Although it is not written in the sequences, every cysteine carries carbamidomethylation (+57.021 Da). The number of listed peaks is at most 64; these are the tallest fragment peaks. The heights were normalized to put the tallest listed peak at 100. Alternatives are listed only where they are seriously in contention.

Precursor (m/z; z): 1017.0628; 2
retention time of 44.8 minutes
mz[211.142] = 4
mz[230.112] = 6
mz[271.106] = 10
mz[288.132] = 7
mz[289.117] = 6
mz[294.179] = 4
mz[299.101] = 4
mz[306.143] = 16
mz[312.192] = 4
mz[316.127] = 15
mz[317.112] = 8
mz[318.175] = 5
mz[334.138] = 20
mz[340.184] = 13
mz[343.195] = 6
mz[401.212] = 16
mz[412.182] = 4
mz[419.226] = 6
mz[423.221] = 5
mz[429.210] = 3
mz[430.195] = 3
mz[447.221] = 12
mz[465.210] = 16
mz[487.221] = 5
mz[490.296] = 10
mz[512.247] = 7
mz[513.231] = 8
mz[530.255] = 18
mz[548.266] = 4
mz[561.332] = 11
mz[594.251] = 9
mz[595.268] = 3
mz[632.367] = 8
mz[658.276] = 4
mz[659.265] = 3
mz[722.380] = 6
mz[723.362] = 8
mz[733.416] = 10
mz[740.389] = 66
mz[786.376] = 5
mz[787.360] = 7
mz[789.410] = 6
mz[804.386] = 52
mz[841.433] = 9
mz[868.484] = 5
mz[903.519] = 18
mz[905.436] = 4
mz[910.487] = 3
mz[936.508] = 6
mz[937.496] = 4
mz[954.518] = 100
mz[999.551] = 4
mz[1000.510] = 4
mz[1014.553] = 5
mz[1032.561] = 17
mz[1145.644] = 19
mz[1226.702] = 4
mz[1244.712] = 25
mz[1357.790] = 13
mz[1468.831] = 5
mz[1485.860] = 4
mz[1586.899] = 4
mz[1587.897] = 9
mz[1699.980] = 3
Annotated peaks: y5 at 490.296, y6 at 561.332, y7 at 632.367, y8 at 733.416, y10 at 903.519, y11 at 1032.561, y12 at 1145.644, y13 at 1244.712, y14 at 1357.790, y15 at 1485.860, y16 at 1586.899, y17 at 1699.980, b2 at 334.138, b3 at 447.221, b4 at 548.266, b6 at 789.410, y11-18 at 1014.553, y13-18 at 1226.702, y15-17 at 1468.831, b2-18 at 316.127, b2-17 at 317.112, b3-18 at 429.210, b3-17 at 430.195, b4-18 at 530.255, a2 at 306.143, a3 at 419.226, internal LTQ at 343.195
Match: [Acetyl]-QYLTQIVIEGITAAGGTKK
Probability correct: 0.80

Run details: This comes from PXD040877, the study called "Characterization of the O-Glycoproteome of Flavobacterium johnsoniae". The sample was prepared from Flavobacterium johnsoniae UW101. Sample conditions: strain: UW101; material: soluble fraction; extract: SDS-PAGE gel bands, trypsin digest. The proteins were cleaved with trypsin. Data acquired on Orbitrap Fusion Lumos.